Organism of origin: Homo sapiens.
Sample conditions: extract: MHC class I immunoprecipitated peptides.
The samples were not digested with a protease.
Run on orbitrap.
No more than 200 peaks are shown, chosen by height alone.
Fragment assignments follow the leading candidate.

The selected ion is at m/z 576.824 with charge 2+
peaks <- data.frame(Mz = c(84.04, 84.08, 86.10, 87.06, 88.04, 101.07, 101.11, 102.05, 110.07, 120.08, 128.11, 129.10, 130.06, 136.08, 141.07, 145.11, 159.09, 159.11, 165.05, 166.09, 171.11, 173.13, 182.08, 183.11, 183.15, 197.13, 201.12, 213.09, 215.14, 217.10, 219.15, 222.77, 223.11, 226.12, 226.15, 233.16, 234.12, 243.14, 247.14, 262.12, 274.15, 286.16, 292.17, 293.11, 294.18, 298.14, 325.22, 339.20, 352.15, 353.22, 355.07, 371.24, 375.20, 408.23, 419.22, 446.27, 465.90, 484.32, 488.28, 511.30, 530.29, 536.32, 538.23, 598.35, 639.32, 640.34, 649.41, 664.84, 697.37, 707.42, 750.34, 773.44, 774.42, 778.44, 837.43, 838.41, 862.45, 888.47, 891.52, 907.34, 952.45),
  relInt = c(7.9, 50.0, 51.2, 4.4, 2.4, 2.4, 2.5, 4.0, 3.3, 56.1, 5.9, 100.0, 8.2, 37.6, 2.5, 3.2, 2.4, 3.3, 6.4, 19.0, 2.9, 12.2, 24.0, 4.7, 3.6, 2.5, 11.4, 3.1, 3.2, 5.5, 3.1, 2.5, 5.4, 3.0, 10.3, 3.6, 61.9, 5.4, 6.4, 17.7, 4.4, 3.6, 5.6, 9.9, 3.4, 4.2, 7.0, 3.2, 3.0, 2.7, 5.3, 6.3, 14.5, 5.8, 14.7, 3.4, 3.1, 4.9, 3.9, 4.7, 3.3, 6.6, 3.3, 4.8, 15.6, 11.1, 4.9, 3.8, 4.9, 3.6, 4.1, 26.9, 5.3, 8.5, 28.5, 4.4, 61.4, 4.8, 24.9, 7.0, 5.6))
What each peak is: 166.09 (y1 +F) | 294.18 (y2 +K) | 408.23 (y3 +N) | 536.32 (y4 +K) | 649.41 (y5 +I) | 778.44 (y6 +E) | 891.52 (y7 +L) | 446.27 (y7^2) | 262.12 (b2 +NF) | 375.20 (b3 +L) | 87.06 (a1) | 234.12 (a2) | 371.24 (int KNK) | 484.32 (int IKNK) | 84.04 (imm E-H2O) | 84.08 (imm K-NH3) | 86.10 (imm L/I) | 101.11 (imm K) | 102.05 (imm E) | 120.08 (imm F)
Proposed sequence: NFLEIKNKF
Reliability: almost certain, 99%
PTMs: none; Calculated monoisotopic mass: 1151.6339 Da; Intensity explained: 39%; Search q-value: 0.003; Protein match: Chromodomain-helicase-DNA-binding protein 4 (CHD4, Q14839); Measured neutral mass: 1151.633 Da; Order not fixed by the main ion series: N1-F2